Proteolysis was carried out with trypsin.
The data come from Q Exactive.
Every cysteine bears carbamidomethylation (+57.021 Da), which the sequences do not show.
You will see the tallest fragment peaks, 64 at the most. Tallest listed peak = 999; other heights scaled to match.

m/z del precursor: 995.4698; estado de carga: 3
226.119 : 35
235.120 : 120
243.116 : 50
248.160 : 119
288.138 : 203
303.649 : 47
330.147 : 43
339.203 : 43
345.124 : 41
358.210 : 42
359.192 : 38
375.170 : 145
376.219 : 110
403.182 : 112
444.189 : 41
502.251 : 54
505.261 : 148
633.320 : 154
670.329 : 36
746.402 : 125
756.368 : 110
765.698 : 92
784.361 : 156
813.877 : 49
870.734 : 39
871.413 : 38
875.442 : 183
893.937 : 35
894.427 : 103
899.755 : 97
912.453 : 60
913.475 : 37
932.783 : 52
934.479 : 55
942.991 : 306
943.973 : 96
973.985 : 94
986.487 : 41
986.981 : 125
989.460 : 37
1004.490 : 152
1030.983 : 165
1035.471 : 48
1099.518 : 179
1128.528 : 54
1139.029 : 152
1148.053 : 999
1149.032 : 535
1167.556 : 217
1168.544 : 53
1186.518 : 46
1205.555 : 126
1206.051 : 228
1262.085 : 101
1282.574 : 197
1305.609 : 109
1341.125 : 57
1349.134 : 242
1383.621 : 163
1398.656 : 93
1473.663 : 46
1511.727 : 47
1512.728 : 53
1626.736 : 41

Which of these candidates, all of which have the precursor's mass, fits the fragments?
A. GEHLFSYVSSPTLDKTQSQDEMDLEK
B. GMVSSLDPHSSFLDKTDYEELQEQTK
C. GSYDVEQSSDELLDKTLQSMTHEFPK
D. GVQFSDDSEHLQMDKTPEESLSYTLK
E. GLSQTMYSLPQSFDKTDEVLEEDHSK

GMVSSLDPHSSFLDKTDYEELQEQTK, option B. Matched b and y ions per candidate: 1 for A, 25 for B, 1 for C, 0 for D and 0 for E.

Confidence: 0.99
Annotated peaks:
y19 2+ 1148.053
y23 2+ 1349.134
y20 2+ M+1 1206.051
y9 1167.556
b3 288.138
y10 1282.574
y7 875.442
y18 2+ 1099.518
y17 2+ 1030.983
y11 1383.621
y5 633.320
y19-H2O 2+ 1139.029
y8 1004.490
y4 505.261
b4 375.170
y20 2+ 1205.555
y6 746.402
int PH 235.120
y2 248.160
int SSLD 403.182
y12 2+ 756.368
y3 376.219
y22 2+ 1305.609
y21 2+ 1262.085
y23 3+ 899.755
y24 2+ 1398.656
y12 M+1 1512.728
y24 3+ 932.783
y13 2+ 813.877
y12 1511.727
b14 1473.663
y3-H2O 358.210
y13 1626.736
b5-H2O 444.189
y8-H2O 986.487
y3-NH3 359.192
parent-H2O 3+ 989.460